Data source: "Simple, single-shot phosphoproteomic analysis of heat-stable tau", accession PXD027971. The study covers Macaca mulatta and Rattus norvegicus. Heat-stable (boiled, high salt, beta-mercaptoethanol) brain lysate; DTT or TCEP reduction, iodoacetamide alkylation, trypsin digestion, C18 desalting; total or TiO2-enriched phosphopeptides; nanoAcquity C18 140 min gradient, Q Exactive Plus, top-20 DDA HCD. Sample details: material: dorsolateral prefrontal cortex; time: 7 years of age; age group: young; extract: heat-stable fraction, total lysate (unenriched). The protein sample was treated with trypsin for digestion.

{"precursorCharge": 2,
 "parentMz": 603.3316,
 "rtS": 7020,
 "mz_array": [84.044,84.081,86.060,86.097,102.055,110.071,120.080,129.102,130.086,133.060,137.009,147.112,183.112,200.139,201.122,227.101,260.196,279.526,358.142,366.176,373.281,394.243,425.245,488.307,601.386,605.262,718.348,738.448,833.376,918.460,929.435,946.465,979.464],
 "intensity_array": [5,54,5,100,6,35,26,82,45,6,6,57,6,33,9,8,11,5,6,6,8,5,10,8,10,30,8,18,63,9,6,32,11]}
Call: (pyro)-QLDQHLDLLK
Confidence in the match: 0.75
Competing matches: (pyro)-QLDQHLDILK (0.25)
Mass alone cannot separate the I and L versions.
Precursor neutral mass: 1204.649 Da
Labelled peaks for the first candidate:
a1 84.044
imm(K-NH3) 84.081
imm(L/I) 86.097
imm(H) 110.071
y1-H2O 129.102
y1-NH3 130.086
y1 147.112
y2 260.196
int. HLD 366.176
y3 373.281
y7-NH3++ 425.245
y4 488.307
y5 601.386
b5 605.262
b6 718.348
y6 738.448
b7 833.376
a8 918.460
b8-NH3 929.435
b8 946.465